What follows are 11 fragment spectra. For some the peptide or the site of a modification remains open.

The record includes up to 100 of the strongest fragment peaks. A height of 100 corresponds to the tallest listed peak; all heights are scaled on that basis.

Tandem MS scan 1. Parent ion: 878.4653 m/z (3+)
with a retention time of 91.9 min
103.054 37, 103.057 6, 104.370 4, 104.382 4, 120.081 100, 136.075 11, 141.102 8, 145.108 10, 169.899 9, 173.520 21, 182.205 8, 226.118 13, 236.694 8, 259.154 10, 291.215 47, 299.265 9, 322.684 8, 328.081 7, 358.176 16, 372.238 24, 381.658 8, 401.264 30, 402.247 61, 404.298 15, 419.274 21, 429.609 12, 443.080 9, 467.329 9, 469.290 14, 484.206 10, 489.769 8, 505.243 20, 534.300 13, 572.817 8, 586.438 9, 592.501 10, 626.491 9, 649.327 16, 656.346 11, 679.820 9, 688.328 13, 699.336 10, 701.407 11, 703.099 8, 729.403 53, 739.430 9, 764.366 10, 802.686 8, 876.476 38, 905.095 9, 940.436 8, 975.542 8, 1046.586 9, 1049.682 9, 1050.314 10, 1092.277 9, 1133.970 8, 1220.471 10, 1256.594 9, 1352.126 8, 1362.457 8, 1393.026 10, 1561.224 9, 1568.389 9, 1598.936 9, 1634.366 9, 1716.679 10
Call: (itraq4)-NIPPYFVALVPQEEELDDQK(itraq4) picked at isotope +1, highly likely; alternatively (itraq4)-NIPPYFVALVPQ(deam)EEELDDQK(itraq4), less likely
Calculated mass: 2631.3676 Da | Taxon: Homo sapiens
What each peak is, assuming the first: 291.22 = y1; 419.27 = y2; 534.30 = y3; 649.33 = y4; 259.15 = b1; 372.24 = b2; 469.29 = b3; 729.40 = b5; 876.48 = b6; 975.54 = b7; 1046.59 = b8; 401.26 = y2-18; 402.25 = y2-17; 701.41 = a5; 226.12 = internal PQ; 358.18 = internal PPY; 484.21 = internal PQEE; 505.24 = internal PPYF; 120.08 = F immonium; 136.08 = Y immonium; 145.11 = intact tag

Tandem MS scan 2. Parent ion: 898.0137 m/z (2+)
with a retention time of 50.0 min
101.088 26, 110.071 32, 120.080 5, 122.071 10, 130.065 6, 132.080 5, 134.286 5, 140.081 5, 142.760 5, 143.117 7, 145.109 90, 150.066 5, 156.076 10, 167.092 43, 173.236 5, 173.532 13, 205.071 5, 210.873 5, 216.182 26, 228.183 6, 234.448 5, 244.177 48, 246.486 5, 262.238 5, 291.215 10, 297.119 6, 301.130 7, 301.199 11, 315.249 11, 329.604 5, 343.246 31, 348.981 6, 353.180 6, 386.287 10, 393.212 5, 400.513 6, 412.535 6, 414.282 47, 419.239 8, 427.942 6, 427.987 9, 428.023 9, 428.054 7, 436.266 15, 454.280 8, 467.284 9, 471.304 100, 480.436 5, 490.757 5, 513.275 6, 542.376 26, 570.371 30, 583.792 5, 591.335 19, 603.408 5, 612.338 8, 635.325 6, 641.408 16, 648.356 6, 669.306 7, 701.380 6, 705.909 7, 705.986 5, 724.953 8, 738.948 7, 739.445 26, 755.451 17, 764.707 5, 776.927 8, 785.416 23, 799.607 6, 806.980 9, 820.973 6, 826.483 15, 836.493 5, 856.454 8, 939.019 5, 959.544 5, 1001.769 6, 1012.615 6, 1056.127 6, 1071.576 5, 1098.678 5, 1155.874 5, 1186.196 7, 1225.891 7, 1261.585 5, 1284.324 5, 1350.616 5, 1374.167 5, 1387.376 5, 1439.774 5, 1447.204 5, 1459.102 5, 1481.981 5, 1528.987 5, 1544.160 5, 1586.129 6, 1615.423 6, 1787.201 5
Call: (itraq4)-VVAGVANALAH(cam)K(itraq4)YH, more likely than not
What each peak is: 156.08 = y1; 591.34 = y3; 785.42 = y4; 856.45 = y5; 244.18 = b1; 343.25 = b2; 414.28 = b3; 471.30 = b4; 570.37 = b5; 641.41 = b6; 755.45 = b7; 826.48 = b8; 738.95 = b12^2; 301.13 = y2-18; 216.18 = a1; 315.25 = a2; 386.29 = a3; 542.38 = a5; 701.38 = internal AH(cam)K(itraq4)Y; 110.07 = H immonium; 145.11 = intact tag

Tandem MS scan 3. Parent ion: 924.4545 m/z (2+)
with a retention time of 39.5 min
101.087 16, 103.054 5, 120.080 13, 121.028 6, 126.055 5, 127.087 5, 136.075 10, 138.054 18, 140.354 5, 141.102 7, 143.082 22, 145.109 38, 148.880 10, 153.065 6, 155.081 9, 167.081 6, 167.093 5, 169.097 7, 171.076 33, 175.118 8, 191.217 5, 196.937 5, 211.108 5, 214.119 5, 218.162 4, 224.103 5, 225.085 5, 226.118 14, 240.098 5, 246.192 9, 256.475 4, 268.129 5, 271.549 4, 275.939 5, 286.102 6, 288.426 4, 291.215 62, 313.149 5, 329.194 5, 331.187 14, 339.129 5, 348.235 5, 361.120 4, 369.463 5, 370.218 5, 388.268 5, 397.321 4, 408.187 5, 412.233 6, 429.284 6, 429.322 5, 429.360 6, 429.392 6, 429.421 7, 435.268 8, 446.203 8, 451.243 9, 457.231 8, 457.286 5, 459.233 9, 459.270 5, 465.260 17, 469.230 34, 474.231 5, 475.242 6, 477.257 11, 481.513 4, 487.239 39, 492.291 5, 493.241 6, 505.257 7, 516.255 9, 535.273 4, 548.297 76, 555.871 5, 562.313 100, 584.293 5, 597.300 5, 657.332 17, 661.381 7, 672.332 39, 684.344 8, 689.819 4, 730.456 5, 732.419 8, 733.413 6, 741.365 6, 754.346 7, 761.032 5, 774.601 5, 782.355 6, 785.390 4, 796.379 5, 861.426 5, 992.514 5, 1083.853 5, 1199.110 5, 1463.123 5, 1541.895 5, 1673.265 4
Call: (itraq4)-WSSPPQC(cam)EGLPC(pam)K(itraq4), highly likely
Calculated mass: 1846.8950 Da | Error: -0.3 ppm | Taxon: Homo sapiens
What each peak is: 291.22 = y1; 465.26 = y2; 562.31 = y3; 732.42 = y5; 672.33 = y10^2; 331.19 = b1; 505.26 = b3; 487.24 = b3-18; 584.29 = b4-18; 477.26 = a3; 145.11 = intact tag

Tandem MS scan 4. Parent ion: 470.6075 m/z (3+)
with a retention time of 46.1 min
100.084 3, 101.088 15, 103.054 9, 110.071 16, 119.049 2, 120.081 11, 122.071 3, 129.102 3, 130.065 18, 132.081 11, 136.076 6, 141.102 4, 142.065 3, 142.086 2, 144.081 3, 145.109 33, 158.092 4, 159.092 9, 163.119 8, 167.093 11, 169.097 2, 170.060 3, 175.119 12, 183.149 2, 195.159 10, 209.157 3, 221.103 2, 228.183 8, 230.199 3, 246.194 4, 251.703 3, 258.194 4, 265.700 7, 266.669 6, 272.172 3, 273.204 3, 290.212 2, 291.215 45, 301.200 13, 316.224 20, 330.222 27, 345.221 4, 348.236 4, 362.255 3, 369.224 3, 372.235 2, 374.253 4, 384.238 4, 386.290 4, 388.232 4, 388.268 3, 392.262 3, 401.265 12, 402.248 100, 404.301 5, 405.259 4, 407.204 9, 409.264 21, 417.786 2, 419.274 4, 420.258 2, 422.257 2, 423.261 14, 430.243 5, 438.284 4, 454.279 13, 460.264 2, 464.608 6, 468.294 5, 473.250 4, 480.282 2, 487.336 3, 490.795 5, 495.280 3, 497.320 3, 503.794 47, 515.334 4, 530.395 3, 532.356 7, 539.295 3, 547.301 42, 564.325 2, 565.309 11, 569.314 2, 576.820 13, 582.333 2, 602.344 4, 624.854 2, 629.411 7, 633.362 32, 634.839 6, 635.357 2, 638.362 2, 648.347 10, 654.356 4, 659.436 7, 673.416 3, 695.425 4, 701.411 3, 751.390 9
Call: (itraq4)-IK(itraq4)EWYE(-h2o)K(itraq4), highly likely
Calculated mass: 1408.8080 Da | Error: -5.2 ppm | Taxon: Homo sapiens
What each peak is: 291.22 = y1; 402.25 = y2; 565.31 = y3; 751.39 = y4; 576.82 = y6^2; 258.19 = b1; 530.40 = b2; 265.70 = b2^2; 659.44 = b3; 330.22 = b3^2; 423.26 = b4^2; 273.20 = y1-18; 384.24 = y2-18; 547.30 = y3-18; 230.20 = a1; 464.61 = precursor-18^3; 136.08 = Y immonium; 159.09 = W immonium; 145.11 = intact tag

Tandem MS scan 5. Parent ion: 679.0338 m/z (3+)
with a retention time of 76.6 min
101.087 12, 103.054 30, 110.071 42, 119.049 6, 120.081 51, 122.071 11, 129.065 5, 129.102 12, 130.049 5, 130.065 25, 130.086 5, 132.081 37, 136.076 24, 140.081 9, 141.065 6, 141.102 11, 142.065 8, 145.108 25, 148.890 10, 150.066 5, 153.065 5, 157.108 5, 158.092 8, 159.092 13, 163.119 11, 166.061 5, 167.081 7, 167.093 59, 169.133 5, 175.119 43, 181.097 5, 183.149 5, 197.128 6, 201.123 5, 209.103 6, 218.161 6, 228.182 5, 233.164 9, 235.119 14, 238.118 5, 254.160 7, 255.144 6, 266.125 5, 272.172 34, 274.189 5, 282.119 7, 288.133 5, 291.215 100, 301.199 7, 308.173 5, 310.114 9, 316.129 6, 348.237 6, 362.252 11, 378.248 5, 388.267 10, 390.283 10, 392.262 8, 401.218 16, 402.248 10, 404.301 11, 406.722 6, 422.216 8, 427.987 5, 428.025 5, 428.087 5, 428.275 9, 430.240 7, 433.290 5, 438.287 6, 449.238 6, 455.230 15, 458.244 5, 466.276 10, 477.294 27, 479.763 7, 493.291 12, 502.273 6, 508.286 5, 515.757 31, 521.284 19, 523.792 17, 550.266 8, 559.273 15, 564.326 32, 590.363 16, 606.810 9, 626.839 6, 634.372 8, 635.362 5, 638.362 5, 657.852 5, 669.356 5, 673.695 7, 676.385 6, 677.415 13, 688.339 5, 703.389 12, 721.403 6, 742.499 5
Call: (itraq4)-YNVISH(cam)DSIQISWK(itraq4), more likely than not
What each peak is: 291.22 = y1; 477.29 = y2; 564.33 = y3; 677.42 = y4; 657.85 = y9^2; 308.17 = b1; 422.22 = b2; 521.28 = b3; 634.37 = b4; 721.40 = b5; 458.24 = b6^2; 515.76 = b7^2; 559.27 = b8^2; 274.19 = y1-17; 703.39 = b5-18; 449.24 = b6-18^2; 550.27 = b8-18^2; 606.81 = b9-18^2; 493.29 = a3; 110.07 = H immonium; 136.08 = Y immonium; 159.09 = W immonium; 145.11 = intact tag

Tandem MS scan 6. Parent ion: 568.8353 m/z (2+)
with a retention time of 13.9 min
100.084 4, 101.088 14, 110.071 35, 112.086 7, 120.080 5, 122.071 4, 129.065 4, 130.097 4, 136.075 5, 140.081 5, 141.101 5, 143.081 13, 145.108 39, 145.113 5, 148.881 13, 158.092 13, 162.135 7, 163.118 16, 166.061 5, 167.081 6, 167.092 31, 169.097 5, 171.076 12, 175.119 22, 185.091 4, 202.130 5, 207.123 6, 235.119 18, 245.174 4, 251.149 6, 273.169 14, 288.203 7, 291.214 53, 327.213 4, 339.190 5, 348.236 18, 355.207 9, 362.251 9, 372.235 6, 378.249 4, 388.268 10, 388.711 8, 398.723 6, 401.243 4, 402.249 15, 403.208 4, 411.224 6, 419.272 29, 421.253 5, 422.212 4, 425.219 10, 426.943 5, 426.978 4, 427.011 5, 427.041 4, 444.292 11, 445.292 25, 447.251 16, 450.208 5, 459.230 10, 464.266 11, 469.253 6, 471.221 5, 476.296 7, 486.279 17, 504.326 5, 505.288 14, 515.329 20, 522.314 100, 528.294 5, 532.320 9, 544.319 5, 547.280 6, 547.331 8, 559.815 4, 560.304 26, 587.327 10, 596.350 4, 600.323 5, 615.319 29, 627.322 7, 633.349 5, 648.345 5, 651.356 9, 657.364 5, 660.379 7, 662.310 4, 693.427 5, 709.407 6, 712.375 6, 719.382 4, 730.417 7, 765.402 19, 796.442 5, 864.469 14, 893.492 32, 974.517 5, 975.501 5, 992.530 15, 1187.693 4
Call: (itraq4)-VPSH(cam)AVVAR, highly likely
Calculated mass: 1135.6584 Da | Error: -2.0 ppm
What each peak is: 175.12 = y1; 444.29 = y4; 515.33 = y5; 709.41 = y6; 355.21 = y6^2; 796.44 = y7; 398.72 = y7^2; 893.49 = y8; 447.25 = y8^2; 158.09 = y1-17; 327.21 = y3-18; 110.07 = H immonium; 112.09 = R-17 immonium; 145.11 = intact tag

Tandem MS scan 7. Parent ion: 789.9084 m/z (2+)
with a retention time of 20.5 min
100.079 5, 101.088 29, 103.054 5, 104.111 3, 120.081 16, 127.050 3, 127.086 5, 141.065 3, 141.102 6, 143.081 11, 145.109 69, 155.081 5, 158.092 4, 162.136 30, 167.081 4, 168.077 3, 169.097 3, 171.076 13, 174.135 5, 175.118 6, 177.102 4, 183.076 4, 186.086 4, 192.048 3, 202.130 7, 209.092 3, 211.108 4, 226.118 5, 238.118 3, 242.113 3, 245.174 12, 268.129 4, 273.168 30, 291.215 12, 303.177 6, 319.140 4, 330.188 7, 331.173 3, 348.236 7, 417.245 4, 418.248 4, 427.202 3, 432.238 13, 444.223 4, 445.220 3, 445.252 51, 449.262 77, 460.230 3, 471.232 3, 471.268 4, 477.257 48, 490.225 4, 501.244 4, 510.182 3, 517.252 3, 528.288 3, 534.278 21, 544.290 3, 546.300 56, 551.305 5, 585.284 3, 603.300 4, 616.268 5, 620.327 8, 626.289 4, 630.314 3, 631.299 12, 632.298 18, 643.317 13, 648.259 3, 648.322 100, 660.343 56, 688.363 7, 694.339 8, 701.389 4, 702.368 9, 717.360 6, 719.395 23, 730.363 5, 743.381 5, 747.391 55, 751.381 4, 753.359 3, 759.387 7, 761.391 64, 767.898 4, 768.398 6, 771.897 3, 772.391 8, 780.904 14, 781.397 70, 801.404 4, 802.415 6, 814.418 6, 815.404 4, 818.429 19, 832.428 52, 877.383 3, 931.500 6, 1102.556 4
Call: (itraq4)-QGFGNVATNTD(-h2o)GK(itraq4), highly likely
Calculated mass: 1577.8042 Da | Error: -1.2 ppm | Taxon: Homo sapiens
What each peak is: 291.22 = y1; 348.24 = y2; 445.25 = y3; 546.30 = y4; 660.34 = y5; 761.39 = y6; 832.43 = y7; 931.50 = y8; 1102.56 = y10; 273.17 = b1; 330.19 = b2; 477.26 = b3; 534.28 = b4; 648.32 = b5; 747.39 = b6; 818.43 = b7; 528.29 = y4-18; 643.32 = y5-17; 743.38 = y6-18; 814.42 = y7-18; 815.40 = y7-17; 460.23 = b3-17; 517.25 = b4-17; 630.31 = b5-18; 631.30 = b5-17; 730.36 = b6-17; 801.40 = b7-17; 245.17 = a1; 449.26 = a3; 620.33 = a5; 719.40 = a6; 780.90 = precursor-18^2; 781.40 = precursor-17^2; 319.14 = internal FGN; 120.08 = F immonium; 145.11 = intact tag

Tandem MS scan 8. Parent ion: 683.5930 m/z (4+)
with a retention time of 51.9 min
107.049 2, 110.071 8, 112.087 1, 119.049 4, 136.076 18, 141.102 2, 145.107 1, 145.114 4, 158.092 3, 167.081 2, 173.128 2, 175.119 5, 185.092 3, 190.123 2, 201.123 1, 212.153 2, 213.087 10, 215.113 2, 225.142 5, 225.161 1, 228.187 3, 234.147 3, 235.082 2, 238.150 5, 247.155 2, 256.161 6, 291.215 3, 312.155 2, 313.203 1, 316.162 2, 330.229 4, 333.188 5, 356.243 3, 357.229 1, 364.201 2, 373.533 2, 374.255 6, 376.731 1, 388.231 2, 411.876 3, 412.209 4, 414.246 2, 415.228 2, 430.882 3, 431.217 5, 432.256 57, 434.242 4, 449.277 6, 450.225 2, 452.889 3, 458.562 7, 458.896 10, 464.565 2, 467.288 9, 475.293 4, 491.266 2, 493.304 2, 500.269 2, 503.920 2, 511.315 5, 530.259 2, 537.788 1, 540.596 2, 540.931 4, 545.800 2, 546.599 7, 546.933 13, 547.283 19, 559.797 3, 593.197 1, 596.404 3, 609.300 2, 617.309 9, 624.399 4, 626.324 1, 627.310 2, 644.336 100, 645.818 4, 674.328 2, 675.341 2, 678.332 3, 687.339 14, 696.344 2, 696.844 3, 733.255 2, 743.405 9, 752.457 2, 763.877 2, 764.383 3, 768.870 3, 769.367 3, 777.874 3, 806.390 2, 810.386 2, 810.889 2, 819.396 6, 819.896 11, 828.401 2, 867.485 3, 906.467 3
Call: (itraq4)-KTHIQDNHDGTYTVAYVPDVTGR, almost certain
Calculated mass: 2730.3483 Da | Error: -2.0 ppm | Taxon: Homo sapiens
What each peak is: 175.12 = y1; 333.19 = y3; 432.26 = y4; 547.28 = y5; 644.34 = y6; 743.41 = y7; 906.47 = y8; 374.26 = b2; 511.32 = b3; 256.16 = b3^2; 624.40 = b4; 752.46 = b5; 376.73 = b5^2; 867.49 = b6; 434.24 = b6^2; 491.27 = b7^2; 559.80 = b8^2; 373.53 = b8^3; 617.31 = b9^2; 411.88 = b9^3; 645.82 = b10^2; 430.88 = b10^3; 696.34 = b11^2; 464.57 = b11^3; 777.87 = b12^2; 828.40 = b13^2; 609.30 = b15^3; 158.09 = y1-17; 215.11 = y2-17; 316.16 = y3-17; 414.25 = y4-18; 415.23 = y4-17; 530.26 = y5-17; 626.32 = y6-18; 627.31 = y6-17; 356.24 = b2-18; 357.23 = b2-17; 493.30 = b3-18; 247.16 = b3-18^2; 687.34 = b11-18^2; 768.87 = b12-18^2; 769.37 = b12-17^2; 819.40 = b13-18^2; 596.40 = a4; 173.13 = internal TV-28; 185.09 = internal PD-28; 201.12 = internal TV; 213.09 = internal PD; 312.16 = internal VPD; 110.07 = H immonium; 112.09 = R-17 immonium; 136.08 = Y immonium; 412.21 = b9^3 isotope; 696.84 = b11^2 isotope; 819.90 = b13-18^2 isotope

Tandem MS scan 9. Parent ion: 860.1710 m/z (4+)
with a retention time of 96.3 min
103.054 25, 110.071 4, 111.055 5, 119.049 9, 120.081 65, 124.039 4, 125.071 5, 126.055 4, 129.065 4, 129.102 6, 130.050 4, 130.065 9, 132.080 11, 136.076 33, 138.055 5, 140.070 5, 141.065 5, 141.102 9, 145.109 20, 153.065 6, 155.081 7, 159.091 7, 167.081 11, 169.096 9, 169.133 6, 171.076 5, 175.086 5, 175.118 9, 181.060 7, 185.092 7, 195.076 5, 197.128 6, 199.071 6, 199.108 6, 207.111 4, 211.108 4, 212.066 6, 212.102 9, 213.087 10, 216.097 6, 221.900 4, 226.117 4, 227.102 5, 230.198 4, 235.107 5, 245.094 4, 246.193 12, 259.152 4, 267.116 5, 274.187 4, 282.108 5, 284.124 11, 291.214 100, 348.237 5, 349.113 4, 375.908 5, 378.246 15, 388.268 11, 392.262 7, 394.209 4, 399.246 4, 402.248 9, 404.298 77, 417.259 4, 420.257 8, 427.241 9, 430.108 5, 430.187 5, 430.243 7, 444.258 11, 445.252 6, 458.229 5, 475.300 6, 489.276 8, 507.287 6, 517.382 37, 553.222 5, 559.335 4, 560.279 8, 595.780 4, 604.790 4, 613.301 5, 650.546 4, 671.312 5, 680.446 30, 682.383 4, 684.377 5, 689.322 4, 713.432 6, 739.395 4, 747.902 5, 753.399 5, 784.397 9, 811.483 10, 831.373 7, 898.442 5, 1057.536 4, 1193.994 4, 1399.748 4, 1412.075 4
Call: (itraq4)-NSVDE(-h2o)LNNNVEAVSQTSSSSFQYMYLLK(itraq4), less likely
What each peak is: 291.21 = y1; 404.30 = y2; 517.38 = y3; 680.45 = y4; 811.48 = y5; 259.15 = b1; 445.25 = b3; 560.28 = b4; 671.31 = b5; 784.40 = b6; 898.44 = b7; 274.19 = y1-17; 427.24 = b3-18; 417.26 = a3; 207.11 = internal SF-28; 216.10 = internal SQ; 235.11 = internal SF; 120.08 = F immonium; 136.08 = Y immonium; 145.11 = intact tag

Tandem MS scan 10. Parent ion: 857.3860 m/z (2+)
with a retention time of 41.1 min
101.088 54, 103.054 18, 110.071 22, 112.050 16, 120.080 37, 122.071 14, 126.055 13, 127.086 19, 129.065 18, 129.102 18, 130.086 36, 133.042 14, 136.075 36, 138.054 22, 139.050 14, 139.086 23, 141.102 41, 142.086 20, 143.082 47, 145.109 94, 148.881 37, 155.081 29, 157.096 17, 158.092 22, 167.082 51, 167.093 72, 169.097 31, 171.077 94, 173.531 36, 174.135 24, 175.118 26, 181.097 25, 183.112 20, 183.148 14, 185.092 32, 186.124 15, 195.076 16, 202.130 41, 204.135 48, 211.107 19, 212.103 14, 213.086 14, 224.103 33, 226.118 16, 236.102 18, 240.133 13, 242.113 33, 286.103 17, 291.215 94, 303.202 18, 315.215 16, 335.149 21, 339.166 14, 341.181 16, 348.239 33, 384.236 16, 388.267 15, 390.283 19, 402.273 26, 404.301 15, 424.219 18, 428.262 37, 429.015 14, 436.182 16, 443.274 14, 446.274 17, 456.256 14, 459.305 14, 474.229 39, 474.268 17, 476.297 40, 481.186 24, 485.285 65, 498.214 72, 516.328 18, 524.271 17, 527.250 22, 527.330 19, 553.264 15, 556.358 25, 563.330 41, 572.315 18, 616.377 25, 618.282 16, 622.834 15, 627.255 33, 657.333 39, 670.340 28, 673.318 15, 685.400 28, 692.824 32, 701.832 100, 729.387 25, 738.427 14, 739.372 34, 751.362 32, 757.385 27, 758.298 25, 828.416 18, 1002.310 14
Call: (itraq4)-LESD(-h2o)VSAQMEYC(cam)R, about even; alternatively (itraq4)-LE(-h2o)SDVSAQMEYC(cam)R, less likely; alternatively (itraq4)-LES(-h2o)DVSAQMEYC(cam)R, less likely
What each peak is, assuming the first: 175.12 = y1; 335.15 = y2; 498.21 = y3; 627.26 = y4; 758.30 = y5; 474.27 = b3; 757.39 = b6; 828.42 = b7; 158.09 = y1-17; 481.19 = y3-17; 456.26 = b3-18; 739.37 = b6-18; 446.27 = a3; 729.39 = a6; 133.04 = C(cam) immonium; 136.08 = Y immonium; 145.11 = intact tag

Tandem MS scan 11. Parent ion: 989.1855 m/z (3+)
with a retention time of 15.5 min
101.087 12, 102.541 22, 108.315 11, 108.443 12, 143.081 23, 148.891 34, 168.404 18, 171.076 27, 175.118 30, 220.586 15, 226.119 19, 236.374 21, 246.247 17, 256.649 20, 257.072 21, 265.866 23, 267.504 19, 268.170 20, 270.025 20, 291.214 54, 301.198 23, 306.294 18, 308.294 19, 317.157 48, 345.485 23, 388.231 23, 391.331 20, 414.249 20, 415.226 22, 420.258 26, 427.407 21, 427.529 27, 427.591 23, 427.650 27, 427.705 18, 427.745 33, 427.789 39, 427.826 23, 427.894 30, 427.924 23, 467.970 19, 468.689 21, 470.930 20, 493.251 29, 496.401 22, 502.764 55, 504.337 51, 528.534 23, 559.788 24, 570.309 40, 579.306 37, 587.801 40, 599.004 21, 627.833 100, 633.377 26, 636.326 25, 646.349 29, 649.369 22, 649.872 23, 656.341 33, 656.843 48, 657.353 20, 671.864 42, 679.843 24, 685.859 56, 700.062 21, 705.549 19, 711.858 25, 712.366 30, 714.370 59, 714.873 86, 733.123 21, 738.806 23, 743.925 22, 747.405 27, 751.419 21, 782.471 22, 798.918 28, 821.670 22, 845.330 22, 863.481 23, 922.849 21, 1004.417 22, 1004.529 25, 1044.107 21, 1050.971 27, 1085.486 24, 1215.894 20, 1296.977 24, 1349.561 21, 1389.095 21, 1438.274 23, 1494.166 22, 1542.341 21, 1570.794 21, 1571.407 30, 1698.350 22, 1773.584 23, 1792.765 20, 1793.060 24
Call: (itraq4)-GDTGAK(itraq4)GEP(ox)GPVGVQGPP(ox)GPAGEEGK(itraq4)R, less likely
What each peak is: 175.12 = y1; 504.34 = y3; 633.38 = y4; 579.31 = y10^2; 627.83 = y11^2; 656.34 = y12^2; 317.16 = b2; 1004.53 = b8; 502.76 = b8^2; 587.80 = b10^2; 636.33 = b11^2; 685.86 = b12^2; 714.37 = b13^2; 711.86 = y13-17^2; 226.12 = internal GPA; 656.84 = y12^2 isotope; 712.37 = y13-17^2 isotope; 714.87 = b13^2 isotope

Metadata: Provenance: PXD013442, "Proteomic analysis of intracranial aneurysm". Sampled organism(s): Homo sapiens. Pooled tissue disrupted in liquid nitrogen, lysed in 0.5% SDS/100 mM TEAB, BCA assay; serum pooled and depleted with MARS-14 column; iTRAQ labelling; LC-MS/MS on LTQ Orbitrap. Sample conditions: material: brain vessel tissue; groups in itraq mix: control and three intracranial aneurysm subgroups (pooled). Digest: trypsin. Data were collected with HCD fragmentation on LTQ Orbitrap.